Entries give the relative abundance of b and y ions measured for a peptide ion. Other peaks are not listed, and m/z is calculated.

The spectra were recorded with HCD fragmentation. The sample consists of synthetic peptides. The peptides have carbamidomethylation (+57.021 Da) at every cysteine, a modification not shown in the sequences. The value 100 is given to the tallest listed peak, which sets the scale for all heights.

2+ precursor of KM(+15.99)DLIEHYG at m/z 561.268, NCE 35
239.103	78 [y2+]
276.138	11 [b2+]
376.162	93 [y3+]
391.165	11 [b3+]
442.221	100 [b7++]
504.249	11 [b4+]
505.204	24 [y4+]
523.752	9 [b8++]
617.333	16 [b5+]
618.288	13 [y5+]
731.372	9 [y6+]
746.375	53 [b6+]
846.399	18 [y7+]
883.434	16 [b7+]
993.435	11 [y8+]

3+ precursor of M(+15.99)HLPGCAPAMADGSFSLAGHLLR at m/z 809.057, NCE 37
175.119	24 [y1+]
285.102	100 [b2+]
288.203	9 [y2+]
333.706	5 [y6++]
356.649	4 [b6++]
390.248	6 [y7++]
392.167	15 [b7++]
398.186	91 [b3+]
401.287	10 [y3+]
433.764	4 [y8++]
440.694	18 [b8++]
476.212	17 [b9++]
507.298	4 [y9++]
538.346	11 [y4+]
579.325	5 [y11++]
595.367	51 [y5+]
666.405	65 [y6+]
712.291	14 [b6+]
779.489	34 [y7+]
783.328	59 [b7+]
821.922	6 [y16++]
866.521	64 [y8+]
951.418	35 [b9+]
1013.589	33 [y9+]
1100.621	20 [y10+]
1157.643	58 [y11+]
1272.670	44 [y12+]
1343.707	32 [y13+]
1474.747	18 [y14+]
1642.837	29 [y16+]

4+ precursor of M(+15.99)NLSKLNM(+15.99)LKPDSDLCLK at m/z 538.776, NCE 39
147.113	82 [y1+]
260.197	41 [y2+]
262.086	43 [b2+]
375.170	24 [b3+]
409.215	7 [b7++]
420.228	49 [y3+]
474.229	26 [y8++]
482.733	5 [b8++]
502.255	8 [b13+++]
533.312	39 [y4+]
538.276	30 [y9++]
564.300	6 [y14+++]
593.311	8 [y15+++]
648.339	17 [y5+]
668.336	11 [y11++]
725.357	14 [y12++]
735.371	38 [y6+]
781.899	10 [y13++]
850.398	23 [y7+]
947.450	100 [y8+]
964.459	4 [b8+]
1075.545	12 [y9+]

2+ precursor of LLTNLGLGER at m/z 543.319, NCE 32
175.119	6 [y1+]
227.175	29 [b2+]
304.162	1 [y2+]
328.223	5 [b3+]
361.183	15 [y3+]
430.235	2 [y8++]
442.266	5 [b4+]
474.267	8 [y4+]
486.777	1 [y9++]
531.289	64 [y5+]
555.350	3 [b5+]
644.373	23 [y6+]
758.416	30 [y7+]
859.463	100 [y8+]
972.547	10 [y9+]

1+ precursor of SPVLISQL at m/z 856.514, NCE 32
185.092	12 [b2+]
260.160	4 [y2+]
284.160	98 [b3+]
347.193	7 [y3+]
397.245	100 [b4+]
460.277	2 [y4+]
510.329	22 [b5+]
573.361	1 [y5+]
597.361	4 [b6+]
725.419	1 [b7+]

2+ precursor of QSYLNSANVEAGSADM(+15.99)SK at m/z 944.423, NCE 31
147.113	21 [y1+]
216.098	61 [b2+]
234.145	29 [y2+]
379.161	86 [b3+]
381.180	45 [y3+]
492.245	16 [b4+]
496.207	24 [y4+]
567.244	24 [y5+]
654.276	25 [y6+]
711.298	96 [y7+]
782.335	78 [y8+]
911.378	100 [y9+]
1010.446	35 [y10+]
1124.489	64 [y11+]
1195.526	45 [y12+]
1282.558	54 [y13+]
1396.601	61 [y14+]
1509.685	26 [y15+]

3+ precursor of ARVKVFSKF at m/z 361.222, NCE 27
166.086	48 [y1+]
228.146	31 [b2+]
264.644	12 [y4++]
277.692	81 [b5++]
294.181	36 [y2+]
314.179	8 [y5++]
327.214	22 [b3+]
351.227	8 [b6++]
378.226	2 [y6++]
381.213	42 [y3+]
394.742	5 [b7++]
427.760	3 [y7++]
455.309	100 [b4+]
458.790	36 [b8++]
528.282	53 [y4+]
554.377	10 [b5+]
627.350	7 [y5+]
701.446	8 [b6+]
788.478	5 [b7+]

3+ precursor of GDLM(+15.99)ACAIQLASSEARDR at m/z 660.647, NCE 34
173.056	2 [b2+]
175.119	17 [y1+]
259.146	1 [y4++]
286.140	16 [b3+]
290.146	2 [y2+]
367.183	1 [y6++]
410.699	3 [y7++]
433.175	5 [b4+]
446.218	3 [y8++]
502.760	4 [y9++]
517.284	3 [y4+]
566.789	13 [y10++]
623.331	17 [y11++]
658.849	26 [y12++]
738.865	57 [y13++]
774.383	100 [y14++]
820.391	2 [y7+]
847.901	18 [y15++]
891.428	3 [y8+]
904.443	2 [y16++]
1004.512	2 [y9+]
1132.571	1 [y10+]

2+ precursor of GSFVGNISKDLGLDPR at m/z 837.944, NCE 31
175.119	7 [y1+]
272.172	100 [y2+]
292.129	3 [b3+]
391.198	1 [b4+]
557.304	1 [y5+]
642.849	1 [y12++]
670.388	4 [y6+]
675.346	2 [b7+]
692.383	2 [y13++]
762.378	1 [b8+]
785.415	3 [y7+]
809.433	1 [y15++]
913.510	2 [y8+]
1000.542	9 [y9+]
1005.500	3 [b10+]
1113.626	2 [y10+]
1118.584	4 [b11+]
1175.605	1 [b12+]
1227.669	2 [y11+]
1284.691	6 [y12+]
1403.717	17 [b14+]

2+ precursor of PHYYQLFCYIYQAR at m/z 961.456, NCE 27
175.119	4 [y1+]
235.119	100 [b2+]
246.156	5 [y2+]
374.215	7 [y3+]
398.182	22 [b3+]
537.278	15 [y4+]
561.246	11 [b4+]
650.362	6 [y5+]
689.304	15 [b5+]
802.388	19 [b6+]
813.425	9 [y6+]
844.401	2 [y12++]
912.930	38 [y13++]
949.457	11 [b7+]
973.456	21 [y7+]
1109.487	4 [b8+]
1120.524	32 [y8+]
1233.609	22 [y9+]
1272.551	3 [b9+]
1361.667	19 [y10+]
1385.635	5 [b10+]
1524.730	21 [y11+]
1548.698	2 [b11+]
1687.794	22 [y12+]

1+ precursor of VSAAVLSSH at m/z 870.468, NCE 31
156.077	56 [y1+]
243.109	43 [y2+]
258.145	13 [b3+]
329.182	100 [b4+]
330.141	74 [y3+]
428.250	33 [b5+]
443.225	67 [y4+]
541.334	21 [b6+]
542.293	30 [y5+]

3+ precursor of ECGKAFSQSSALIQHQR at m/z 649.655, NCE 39
175.119	49 [y1+]
220.622	9 [y3++]
290.081	11 [b2+]
303.178	31 [y2+]
341.193	8 [y5++]
397.735	5 [y6++]
433.254	4 [y7++]
440.236	61 [y3+]
546.234	8 [b5+]
568.295	99 [y4+]
681.379	100 [y5+]
693.302	7 [b6+]
794.463	63 [y6+]
865.500	40 [y7+]
952.532	38 [y8+]
1039.564	35 [y9+]
1153.494	4 [b11+]
1167.623	4 [y10+]
1254.655	10 [y11+]
1401.723	3 [y12+]

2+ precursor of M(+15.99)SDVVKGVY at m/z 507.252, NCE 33
182.081	100 [y1+]
235.075	32 [b2+]
281.150	7 [y2+]
332.705	2 [y6++]
338.171	3 [y3+]
350.102	26 [b3+]
367.181	3 [b7++]
416.715	1 [b8++]
449.170	23 [b4+]
466.266	54 [y4+]
548.238	12 [b5+]
565.334	45 [y5+]
664.403	13 [y6+]
676.333	2 [b6+]
733.355	20 [b7+]
779.430	12 [y7+]
832.423	12 [b8+]
866.462	9 [y8+]